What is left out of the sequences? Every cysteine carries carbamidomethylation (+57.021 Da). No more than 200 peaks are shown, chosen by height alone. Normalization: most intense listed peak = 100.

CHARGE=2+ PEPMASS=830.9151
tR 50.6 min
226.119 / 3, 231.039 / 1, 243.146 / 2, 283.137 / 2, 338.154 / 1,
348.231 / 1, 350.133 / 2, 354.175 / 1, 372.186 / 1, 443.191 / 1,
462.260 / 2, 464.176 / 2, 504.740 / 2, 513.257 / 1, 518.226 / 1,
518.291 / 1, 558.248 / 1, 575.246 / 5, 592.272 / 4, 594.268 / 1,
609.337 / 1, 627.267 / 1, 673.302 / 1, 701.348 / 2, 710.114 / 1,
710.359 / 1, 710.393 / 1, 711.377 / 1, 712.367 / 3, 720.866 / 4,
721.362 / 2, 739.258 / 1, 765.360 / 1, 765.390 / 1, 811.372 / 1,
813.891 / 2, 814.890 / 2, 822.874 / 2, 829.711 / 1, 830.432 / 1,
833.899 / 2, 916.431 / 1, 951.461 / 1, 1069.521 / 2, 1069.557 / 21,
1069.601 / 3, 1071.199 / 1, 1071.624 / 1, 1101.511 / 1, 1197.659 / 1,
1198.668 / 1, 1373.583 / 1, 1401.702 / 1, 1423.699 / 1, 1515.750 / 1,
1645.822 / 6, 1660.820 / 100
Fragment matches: 462.260 y4+ | 710.359 y6+ | 1069.557 y9+ | 1197.659 y10+ | 720.866 y12++ | 350.133 b3+ | 464.176 b4+ | 592.272 b5+ | 951.461 b8+ | 1423.699 y12-NH3+ | 712.367 y12-NH3++ | 575.246 b5-NH3+ | 1660.820 prec+ | 354.175 internal-ENK-H2O | 372.186 internal-ENK | 721.362 y12++ isotope
Possible identities:
  GYENKPVYTFSDLK (0.90)
Chemical formula: C77H113N17O24 | Error: +0.7 ppm | Share of listed intensity explained: 73% | Taxon: Flavobacterium johnsoniae

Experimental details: organism=Flavobacterium johnsoniae. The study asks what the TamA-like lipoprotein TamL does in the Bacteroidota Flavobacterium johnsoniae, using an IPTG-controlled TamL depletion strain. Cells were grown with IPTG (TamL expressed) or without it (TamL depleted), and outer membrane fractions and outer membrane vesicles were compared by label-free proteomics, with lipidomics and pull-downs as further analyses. Recorded for this sample: medium: CYE medium. enzyme=trypsin. Which instrument? timsTOF Pro.